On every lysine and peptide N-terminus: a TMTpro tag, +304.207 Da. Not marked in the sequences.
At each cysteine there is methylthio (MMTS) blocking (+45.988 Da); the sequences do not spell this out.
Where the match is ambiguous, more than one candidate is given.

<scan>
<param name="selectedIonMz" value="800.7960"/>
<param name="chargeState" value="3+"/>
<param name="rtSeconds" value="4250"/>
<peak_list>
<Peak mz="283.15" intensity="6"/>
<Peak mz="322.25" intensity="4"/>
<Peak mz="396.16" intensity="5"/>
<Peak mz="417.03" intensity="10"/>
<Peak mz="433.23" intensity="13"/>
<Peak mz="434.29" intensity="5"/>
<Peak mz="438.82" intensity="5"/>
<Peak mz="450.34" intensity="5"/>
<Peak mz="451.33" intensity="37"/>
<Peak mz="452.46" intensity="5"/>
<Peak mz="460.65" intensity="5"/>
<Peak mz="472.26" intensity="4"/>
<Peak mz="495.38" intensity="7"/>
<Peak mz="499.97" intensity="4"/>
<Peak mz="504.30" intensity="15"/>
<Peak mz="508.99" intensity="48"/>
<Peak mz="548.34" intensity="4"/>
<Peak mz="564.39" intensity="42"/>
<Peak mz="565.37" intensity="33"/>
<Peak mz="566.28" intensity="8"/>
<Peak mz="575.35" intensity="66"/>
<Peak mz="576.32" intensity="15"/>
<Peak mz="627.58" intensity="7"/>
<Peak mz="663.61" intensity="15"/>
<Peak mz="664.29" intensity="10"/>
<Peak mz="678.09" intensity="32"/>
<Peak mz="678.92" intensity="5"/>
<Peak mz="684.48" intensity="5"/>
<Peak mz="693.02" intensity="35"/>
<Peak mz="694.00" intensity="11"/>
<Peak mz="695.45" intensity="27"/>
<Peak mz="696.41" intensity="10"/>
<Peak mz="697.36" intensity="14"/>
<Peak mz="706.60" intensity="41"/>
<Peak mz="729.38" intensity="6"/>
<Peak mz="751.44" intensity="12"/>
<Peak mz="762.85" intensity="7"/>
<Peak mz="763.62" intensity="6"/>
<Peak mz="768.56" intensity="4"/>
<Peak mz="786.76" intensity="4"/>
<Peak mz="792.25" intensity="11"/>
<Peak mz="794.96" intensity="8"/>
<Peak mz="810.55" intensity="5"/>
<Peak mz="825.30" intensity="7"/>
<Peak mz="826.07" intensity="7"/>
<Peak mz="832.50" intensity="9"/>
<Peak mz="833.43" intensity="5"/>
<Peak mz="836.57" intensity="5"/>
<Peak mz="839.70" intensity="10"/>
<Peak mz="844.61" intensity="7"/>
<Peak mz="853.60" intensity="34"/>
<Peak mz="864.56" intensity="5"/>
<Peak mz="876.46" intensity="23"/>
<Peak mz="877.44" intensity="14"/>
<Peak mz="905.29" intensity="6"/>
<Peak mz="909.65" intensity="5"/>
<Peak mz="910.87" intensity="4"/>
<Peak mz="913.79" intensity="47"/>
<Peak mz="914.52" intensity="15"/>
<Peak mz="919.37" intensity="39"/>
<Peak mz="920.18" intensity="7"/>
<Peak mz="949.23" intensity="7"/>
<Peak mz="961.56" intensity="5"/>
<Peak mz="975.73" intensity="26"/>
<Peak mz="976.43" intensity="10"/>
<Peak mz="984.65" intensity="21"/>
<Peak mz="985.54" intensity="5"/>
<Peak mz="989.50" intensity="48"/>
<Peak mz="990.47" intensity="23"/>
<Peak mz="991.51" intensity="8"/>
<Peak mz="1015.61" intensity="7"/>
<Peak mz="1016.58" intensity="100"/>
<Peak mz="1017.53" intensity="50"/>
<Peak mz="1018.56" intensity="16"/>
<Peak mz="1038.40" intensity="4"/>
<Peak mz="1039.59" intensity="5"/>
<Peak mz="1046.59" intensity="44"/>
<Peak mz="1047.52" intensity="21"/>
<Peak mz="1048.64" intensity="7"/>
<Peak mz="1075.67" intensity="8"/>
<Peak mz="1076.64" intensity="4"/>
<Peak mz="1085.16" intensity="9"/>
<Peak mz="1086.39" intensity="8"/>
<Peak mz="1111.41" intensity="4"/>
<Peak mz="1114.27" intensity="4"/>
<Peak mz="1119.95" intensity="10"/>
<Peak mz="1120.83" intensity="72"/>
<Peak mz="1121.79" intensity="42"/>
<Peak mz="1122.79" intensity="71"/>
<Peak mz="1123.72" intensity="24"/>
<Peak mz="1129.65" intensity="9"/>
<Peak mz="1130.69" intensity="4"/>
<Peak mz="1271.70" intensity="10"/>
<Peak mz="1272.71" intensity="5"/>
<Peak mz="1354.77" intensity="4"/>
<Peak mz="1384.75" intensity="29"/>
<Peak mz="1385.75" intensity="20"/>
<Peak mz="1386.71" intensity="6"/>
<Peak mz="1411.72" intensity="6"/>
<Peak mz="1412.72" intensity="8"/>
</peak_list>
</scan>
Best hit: QAAPGFIGPQLPSHMIK, very strong, 99%
Elemental formula: C98[13C]14H180N24[15N]4O27S; Precursor error: +0.7 ppm; Backbone bonds with an ion: 13 of 16; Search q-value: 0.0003; Organism: Homo sapiens; Observed mass: 2399.366 Da; Residues the ladder does not order: P4-G5, P9-Q10, P12-S13
What each peak is: 417.03 = y4++, 433.23 = b1+, 451.33 = y1+, 452.46 = y1+ isotope, 504.30 = b2+, 508.99 = y11+++ or y6++, 564.39 = y2+, 575.35 = b3+, 576.32 = b3+ isotope, 678.09 = y9++, 693.02 = b11++, 695.45 = y3+, 696.41 = y3+ isotope, 697.36 = y10-H2O++, 706.60 = y10++, 729.38 = b5+, 762.85 = y11++, 832.50 = y4+, 833.43 = y4+ isotope, 836.57 = y12++, 853.60 = b14++, 876.46 = b6+, 877.44 = b6+ isotope, 913.79 = y14++, 919.37 = b15++ or y5+, 949.23 = y15++, 961.56 = a7+, 975.73 = b16++ or y16-H2O++, 984.65 = y16++, 989.50 = b7+, 990.47 = b7+ isotope, 1016.58 = y6+, 1017.53 = y6+ isotope, 1046.59 = b8+, 1047.52 = b8+ isotope, 1129.65 = y7+, 1130.69 = y7+ isotope, 1271.70 = b10+, 1272.71 = b10+ isotope, 1354.77 = y9+, 1384.75 = b11+, 1385.75 = b11+ isotope, 1411.72 = y10+

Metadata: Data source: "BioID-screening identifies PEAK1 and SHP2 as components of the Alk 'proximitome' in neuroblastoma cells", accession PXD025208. Species of origin: Homo sapiens. Sample conditions: strain: neuroblastoma cell line expressing inducible ALK-BirA*; material: cells; extract: streptavidin pull-down of biotinylated proteins. The sample was digested using trypsin. Fragment spectra were generated by CID and measured on Orbitrap Fusion Lumos. Expect fragment mass errors of up to 0.5 m/z.